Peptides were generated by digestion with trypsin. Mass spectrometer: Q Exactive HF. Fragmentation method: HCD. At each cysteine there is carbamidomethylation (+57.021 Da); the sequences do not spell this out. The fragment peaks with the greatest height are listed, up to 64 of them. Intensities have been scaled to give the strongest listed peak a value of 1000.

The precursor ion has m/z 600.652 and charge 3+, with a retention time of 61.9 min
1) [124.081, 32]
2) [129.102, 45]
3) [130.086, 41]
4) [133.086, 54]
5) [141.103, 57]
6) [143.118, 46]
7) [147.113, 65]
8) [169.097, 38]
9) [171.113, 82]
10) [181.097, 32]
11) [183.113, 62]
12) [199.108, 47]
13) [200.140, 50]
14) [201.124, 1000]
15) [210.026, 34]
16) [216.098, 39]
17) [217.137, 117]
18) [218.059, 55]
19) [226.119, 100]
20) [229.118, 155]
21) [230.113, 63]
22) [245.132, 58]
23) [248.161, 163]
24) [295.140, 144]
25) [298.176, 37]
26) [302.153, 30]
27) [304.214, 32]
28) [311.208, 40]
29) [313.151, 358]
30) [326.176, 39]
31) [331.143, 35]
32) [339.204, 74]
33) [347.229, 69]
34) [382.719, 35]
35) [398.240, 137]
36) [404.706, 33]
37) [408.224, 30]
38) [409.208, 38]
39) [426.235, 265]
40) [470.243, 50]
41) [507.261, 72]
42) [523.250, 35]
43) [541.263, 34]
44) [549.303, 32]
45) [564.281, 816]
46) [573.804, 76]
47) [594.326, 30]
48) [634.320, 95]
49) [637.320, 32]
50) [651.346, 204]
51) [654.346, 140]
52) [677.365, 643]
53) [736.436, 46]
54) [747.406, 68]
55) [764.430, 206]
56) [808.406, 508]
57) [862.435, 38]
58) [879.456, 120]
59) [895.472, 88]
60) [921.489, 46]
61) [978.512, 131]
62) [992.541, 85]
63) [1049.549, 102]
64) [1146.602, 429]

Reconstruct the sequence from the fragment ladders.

Converting the precursor at m/z 600.652 (3+) to neutral mass gives 1798.934 Da.

The y series goes from the C-terminus, and its starting value is water plus a proton (19.018):
y1 147.113: +128.095 = K
y2 248.161: +101.048 = T
y3 347.229: +99.068 = V
y4 507.261: +160.032 = C(+57.02)
y5 564.281: +57.020 = G
y6 677.365: +113.084 = L/I
y7 808.406: +131.041 = M
y8 921.489: +113.083 = L/I
y9 978.512: +57.023 = G
y10 1049.549: +71.037 = A
y11 1146.602: +97.053 = P
Final y -> MH+: 653.34 = an unassigned stretch

b fragments, read from the N-terminus, starting with one proton (1.007):
b2 229.118: +228.111 = a gap consistent with D + L/I, or E + V, or M + P
b? 541.263: +312.145 = an unassigned stretch
b? 654.346: +113.083 = L/I
b? 879.456: +225.110 = a gap consistent with P + Q
b? 992.541: +113.085 = L/I

These steps get as far as [228.111 Da][312.145 Da]LPAGLMLGCVTK, leaving the gaps open. L = Leu or Ile.

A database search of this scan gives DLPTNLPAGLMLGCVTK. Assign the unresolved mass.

The gap of 228.111 is DL, calculated 228.111.
The gap of 312.145 is PTN, calculated 312.143.
Total: 1798.932 Da calculated, 1798.934 Da from the precursor.

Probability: 0.99
Fragment annotation: [(129.102, "y1-H2O+"), (130.086, "y1-NH3+"), (141.103, "internal-PA-CO"), (143.118, "internal-GL-CO"), (147.113, "y1+"), (169.097, "internal-PA"), (171.113, "internal-GL"), (181.097, "internal-PT-H2O"), (199.108, "internal-PT"), (201.124, "a2+"), (216.098, "internal-TN"), (217.137, "internal-LM-CO"), (218.059, "internal-GC"), (226.119, "internal-PAG"), (229.118, "b2+"), (245.132, "internal-LM"), (248.161, "y2+"), (295.140, "internal-PTN-H2O"), (298.176, "a3+"), (302.153, "internal-GLM"), (313.151, "internal-PTN"), (331.143, "internal-LGC"), (339.204, "internal-LPAG"), (347.229, "y3+"), (404.706, "y7++"), (409.208, "b4-H2O+"), (426.235, "internal-LPTN"), (470.243, "internal-PAGLM"), (507.261, "y4+"), (523.250, "b5-H2O+"), (541.263, "b5+"), (564.281, "y5+"), (573.804, "y11++"), (594.326, "internal-PTNLPA"), (637.320, "b6-NH3+"), (654.346, "b6+"), (677.365, "y6+"), (808.406, "y7+"), (862.435, "b9-NH3+"), (879.456, "b9+"), (921.489, "y8+"), (978.512, "y9+"), (992.541, "b10+"), (1049.549, "y10+"), (1146.602, "y11+")]